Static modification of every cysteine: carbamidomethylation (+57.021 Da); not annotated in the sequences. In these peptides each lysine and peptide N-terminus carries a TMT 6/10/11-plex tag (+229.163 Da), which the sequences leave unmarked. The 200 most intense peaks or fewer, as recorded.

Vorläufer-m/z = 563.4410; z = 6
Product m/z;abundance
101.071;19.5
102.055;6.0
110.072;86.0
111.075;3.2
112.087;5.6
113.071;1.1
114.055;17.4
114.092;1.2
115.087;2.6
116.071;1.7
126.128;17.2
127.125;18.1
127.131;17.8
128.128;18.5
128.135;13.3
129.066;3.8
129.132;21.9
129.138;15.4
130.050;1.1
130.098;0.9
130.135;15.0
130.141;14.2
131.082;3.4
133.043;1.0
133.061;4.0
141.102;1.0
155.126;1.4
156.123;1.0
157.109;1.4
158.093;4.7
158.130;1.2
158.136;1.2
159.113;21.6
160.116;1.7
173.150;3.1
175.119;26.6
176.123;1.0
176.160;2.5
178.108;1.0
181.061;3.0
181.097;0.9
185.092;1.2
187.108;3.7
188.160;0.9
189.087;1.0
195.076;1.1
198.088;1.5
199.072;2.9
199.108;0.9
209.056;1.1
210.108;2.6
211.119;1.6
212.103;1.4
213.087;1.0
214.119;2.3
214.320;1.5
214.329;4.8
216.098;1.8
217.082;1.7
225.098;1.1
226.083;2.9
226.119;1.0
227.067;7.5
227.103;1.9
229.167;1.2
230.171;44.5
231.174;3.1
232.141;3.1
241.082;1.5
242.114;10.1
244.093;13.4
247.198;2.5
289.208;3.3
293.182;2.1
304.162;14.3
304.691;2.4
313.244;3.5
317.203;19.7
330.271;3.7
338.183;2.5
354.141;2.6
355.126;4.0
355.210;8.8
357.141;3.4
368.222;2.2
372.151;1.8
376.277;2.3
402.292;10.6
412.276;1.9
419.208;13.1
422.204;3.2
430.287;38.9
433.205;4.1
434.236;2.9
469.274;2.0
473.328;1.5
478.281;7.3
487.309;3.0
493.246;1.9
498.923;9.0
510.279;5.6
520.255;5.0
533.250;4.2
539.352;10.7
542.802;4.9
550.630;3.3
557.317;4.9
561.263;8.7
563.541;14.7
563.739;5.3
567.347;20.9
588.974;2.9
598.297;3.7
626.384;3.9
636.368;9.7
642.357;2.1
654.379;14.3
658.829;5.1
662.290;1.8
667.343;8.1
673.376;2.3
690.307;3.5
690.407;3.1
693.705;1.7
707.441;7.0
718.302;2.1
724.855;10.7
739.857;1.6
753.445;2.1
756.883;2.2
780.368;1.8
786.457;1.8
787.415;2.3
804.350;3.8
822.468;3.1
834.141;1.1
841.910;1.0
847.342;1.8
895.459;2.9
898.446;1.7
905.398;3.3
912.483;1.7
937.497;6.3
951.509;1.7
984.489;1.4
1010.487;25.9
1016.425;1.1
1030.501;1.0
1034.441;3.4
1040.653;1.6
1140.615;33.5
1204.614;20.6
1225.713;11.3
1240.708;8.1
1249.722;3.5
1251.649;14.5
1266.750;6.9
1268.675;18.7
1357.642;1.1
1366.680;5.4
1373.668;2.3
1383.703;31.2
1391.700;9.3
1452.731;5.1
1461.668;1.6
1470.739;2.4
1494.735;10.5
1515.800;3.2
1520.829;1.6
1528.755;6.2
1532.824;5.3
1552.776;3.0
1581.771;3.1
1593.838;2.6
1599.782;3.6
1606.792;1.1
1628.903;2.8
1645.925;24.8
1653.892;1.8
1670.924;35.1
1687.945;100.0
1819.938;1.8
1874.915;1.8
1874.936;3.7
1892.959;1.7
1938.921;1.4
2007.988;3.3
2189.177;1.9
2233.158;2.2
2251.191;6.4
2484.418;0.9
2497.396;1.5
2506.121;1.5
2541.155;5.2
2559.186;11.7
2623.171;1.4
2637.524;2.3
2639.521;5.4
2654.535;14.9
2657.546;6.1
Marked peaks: 101.07 (immonium Q) | 102.06 (immonium E) | 110.07 (immonium H) | 111.08 (immonium H iso1) | 112.09 (immonium R-NH3) | 126.13 (tag reporter) | 127.13 (tag reporter) | 127.13 (tag reporter) | 128.13 (tag reporter) | 128.14 (tag reporter) | 129.13 (tag reporter) | 129.14 (tag reporter) | 130.14 (tag reporter) | 130.14 (tag reporter) | 157.11 (y1-H2O) | 158.09 (y1-NH3) | 175.12 (y1) | 176.12 (y1 iso1) | 230.17 (cleaved tag) | 231.17 (cleaved tag iso1) | 289.21 (a1) | 304.16 (y2) | 317.20 (b1) | 338.18 (LHS internal) | 354.14 (NEQ-H2O internal) | 368.22 (b5-H2O++) | 372.15 (NEQ internal) | 402.29 (a2) | 412.28 (b2-H2O) | 430.29 (b2) | 433.21 (y3) | 539.35 (a3) | 561.26 (y4) | 567.35 (b3) | 626.38 (a4) | 636.37 (b4-H2O) | 654.38 (b4) | 690.31 (y5) | 753.45 (b5) | 804.35 (y6) | 822.47 (b6-H2O) | 905.40 (y7) | 951.51 (b7-H2O) | 1016.43 (y8-H2O) | 1034.44 (y8) | 1391.70 (y9) | 1452.73 (b11-H2O) | 1470.74 (b11) | 1528.76 (y10) | 1581.77 (b12-H2O) | 1599.78 (b12) | 2559.19 (y19-CH4SO) | 2623.17 (y19)
Sequence: SLHSVSEERTDEM(ox)THKETNEQEER
Estimated confidence: firm, 99%
Close rivals: none close
Monoisotopic mass: 3374.6050 Da
Precursor mass error: -0.8 ppm
Intensity explained: 42%
Residues whose order the peaks leave open: S6-D11, M13-T14

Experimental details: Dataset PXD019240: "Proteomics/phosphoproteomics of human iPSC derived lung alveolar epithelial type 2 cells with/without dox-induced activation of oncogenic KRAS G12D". Organism: Homo sapiens. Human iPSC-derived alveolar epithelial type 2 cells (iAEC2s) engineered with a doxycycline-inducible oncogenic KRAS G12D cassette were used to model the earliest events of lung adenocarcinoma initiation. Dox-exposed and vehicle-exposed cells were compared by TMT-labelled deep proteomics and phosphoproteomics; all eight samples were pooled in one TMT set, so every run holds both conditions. Recorded for this sample: strain: iPSC line with NKX2-1 GFP and SFTPC tdTomato reporters; material: iPSC-derived alveolar epithelial type 2 cells; genotype: doxycycline-inducible KRAS G12D in AAVS1; extract: whole proteome; tmt mix: doxycycline vs vehicle. The protease here was trypsin. The mass spectrometer was Q Exactive HF-X. The peak lists were processed by MaxQuant, which moves fragments of known charge to their 1+ m/z.